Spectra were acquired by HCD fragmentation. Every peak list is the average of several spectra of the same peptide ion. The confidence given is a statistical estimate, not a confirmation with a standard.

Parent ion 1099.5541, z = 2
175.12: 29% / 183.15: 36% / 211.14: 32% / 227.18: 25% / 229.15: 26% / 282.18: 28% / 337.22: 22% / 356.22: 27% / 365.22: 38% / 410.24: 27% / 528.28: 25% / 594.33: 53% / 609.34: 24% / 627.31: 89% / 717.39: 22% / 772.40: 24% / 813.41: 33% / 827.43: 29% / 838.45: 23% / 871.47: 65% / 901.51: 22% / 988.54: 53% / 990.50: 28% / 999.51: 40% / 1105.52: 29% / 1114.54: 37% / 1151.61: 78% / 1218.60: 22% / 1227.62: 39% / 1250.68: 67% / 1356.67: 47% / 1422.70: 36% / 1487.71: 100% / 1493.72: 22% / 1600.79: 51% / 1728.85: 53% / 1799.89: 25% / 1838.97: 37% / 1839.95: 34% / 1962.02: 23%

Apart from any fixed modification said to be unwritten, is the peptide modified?
No, there is none to report.

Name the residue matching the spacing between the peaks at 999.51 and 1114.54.
Observed difference: 115.03. Matching residue: aspartate (D). Residue mass: 115.03.

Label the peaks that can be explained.
y1 175.12, internal PLA 282.18, internal PLAGA 410.24, y7 813.41, y9 999.51, y10 1114.54, y11 1227.62, y12 1356.67, y13 1487.71, y14 1600.79, y16 1728.85, y17 1799.89

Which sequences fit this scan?
  TSPLAGAIMELDSVSYLTSSR 0.99